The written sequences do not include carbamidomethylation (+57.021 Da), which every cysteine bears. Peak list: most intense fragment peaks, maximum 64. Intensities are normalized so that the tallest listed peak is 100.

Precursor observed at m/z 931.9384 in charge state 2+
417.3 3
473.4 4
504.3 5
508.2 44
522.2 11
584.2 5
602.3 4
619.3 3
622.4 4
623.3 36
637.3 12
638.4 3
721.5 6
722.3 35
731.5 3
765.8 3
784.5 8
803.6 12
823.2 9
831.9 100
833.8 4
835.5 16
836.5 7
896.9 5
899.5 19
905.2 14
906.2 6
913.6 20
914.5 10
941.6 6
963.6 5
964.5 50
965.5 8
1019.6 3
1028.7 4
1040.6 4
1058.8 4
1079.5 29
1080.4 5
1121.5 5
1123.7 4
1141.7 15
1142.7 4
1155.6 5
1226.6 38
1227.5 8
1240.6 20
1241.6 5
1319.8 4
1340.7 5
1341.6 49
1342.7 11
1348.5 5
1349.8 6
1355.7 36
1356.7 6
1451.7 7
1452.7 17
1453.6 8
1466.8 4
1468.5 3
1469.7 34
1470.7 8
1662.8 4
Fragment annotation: y3 508.2, y4 623.3, y5 722.3, y6 835.5, y7 964.5, y8 1079.5, y9 1226.6, y10 1341.6, y11 1469.7, y12 2+ 803.6, y13 1662.8, y13 2+ 831.9, b5 522.2, b6 637.3, b7 784.5, b8 899.5, b10 1141.7, b11 1240.6, b12 1355.7, y11-H2O 1451.7, b5-H2O 504.3, b6-H2O 619.3, b10-H2O 1123.7, b6 isotope 638.4, y6 isotope 836.5, y7 isotope 965.5, y8 isotope 1080.4, b10 isotope 1142.7, y9 isotope 1227.5, b11 isotope 1241.6, y10 isotope 1342.7, b12 isotope 1356.7, y11 isotope 1470.7
Likeliest peptide: SIGK[Label:13C(6)15N(2)]QDFDEIVDYCR[Label:13C(6)15N(4)] [0.99]
Modified residues: a heavy SILAC label on K4 and a heavy SILAC label on R15; Chemical formula: C67[13C]12H121N15[15N]6O28S; Calculated mass: 1861.8635 Da; Precursor error: -0.7 ppm; Intensity explained: 78%; Backbone bonds with an ion: 11 of 14; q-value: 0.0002; Protein: Haloacid dehalogenase-like hydrolase (NWMN_1243, A0A0H3K7X2); Species: Staphylococcus aureus; Observed mass: 1861.862 Da

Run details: Material from Staphylococcus aureus subsp. aureus str. Newman was analysed. Protein cleavage by trypsin. MS2 resolution: low (0.5 m/z tolerance).